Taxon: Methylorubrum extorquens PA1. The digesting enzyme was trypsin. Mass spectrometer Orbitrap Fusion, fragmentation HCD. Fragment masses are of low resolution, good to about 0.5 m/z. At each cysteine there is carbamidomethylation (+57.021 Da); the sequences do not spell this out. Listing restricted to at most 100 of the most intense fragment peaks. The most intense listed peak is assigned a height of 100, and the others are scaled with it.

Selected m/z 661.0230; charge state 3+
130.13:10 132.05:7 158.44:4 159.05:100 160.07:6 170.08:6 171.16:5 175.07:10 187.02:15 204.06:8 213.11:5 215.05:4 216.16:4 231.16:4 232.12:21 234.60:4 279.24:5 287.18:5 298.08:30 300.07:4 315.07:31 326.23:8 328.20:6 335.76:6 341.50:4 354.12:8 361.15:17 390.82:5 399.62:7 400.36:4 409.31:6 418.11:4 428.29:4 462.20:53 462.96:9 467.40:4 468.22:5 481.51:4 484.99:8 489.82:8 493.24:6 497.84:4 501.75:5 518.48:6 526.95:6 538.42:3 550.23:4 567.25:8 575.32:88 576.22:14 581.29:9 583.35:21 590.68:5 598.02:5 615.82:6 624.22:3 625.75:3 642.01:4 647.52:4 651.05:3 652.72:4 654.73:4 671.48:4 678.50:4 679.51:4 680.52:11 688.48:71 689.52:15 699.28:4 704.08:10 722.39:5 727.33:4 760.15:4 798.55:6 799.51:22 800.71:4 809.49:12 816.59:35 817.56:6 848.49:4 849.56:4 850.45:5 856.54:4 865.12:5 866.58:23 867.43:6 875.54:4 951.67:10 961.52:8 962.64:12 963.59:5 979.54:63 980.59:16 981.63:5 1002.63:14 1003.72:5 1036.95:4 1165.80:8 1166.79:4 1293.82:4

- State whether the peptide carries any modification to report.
  No reportable modification.

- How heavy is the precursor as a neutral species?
  The value is 1980.047 Da, the product of (m/z − 1.00728) and 3.

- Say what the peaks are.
  m/z 175.07: y1 +R
m/z 232.12: y2 +G
m/z 361.15: y3 +E
m/z 462.20: y4 +T
m/z 575.32: y5 +L
m/z 688.48: y6 +L
m/z 816.59: y7 +Q
m/z 1002.63: y8 +W
m/z 467.40: b5
m/z 581.29: b6 +N
m/z 680.52: b7 +V
m/z 809.49: b8 +E
m/z 979.54: b10 +GL
m/z 583.35: b11++ +W
m/z 1293.82: b12 +Q
m/z 704.08: b13++ +L
m/z 799.51: y7-NH3
m/z 961.52: b10-H2O
m/z 866.58: b9 or b16-H2O++
m/z 159.05: W immonium
m/z 576.22: y5 isotope
m/z 689.52: y6 isotope
m/z 800.71: y7-NH3 isotope
m/z 817.56: y7 isotope
m/z 980.59: b10 isotope
m/z 1003.72: y8 isotope

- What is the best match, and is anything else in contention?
  1. LPGAQNVEGLWQLLTEGR: 0.98

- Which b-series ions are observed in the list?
  b5, b6, b7, b8, b10, b11, b12 and b13.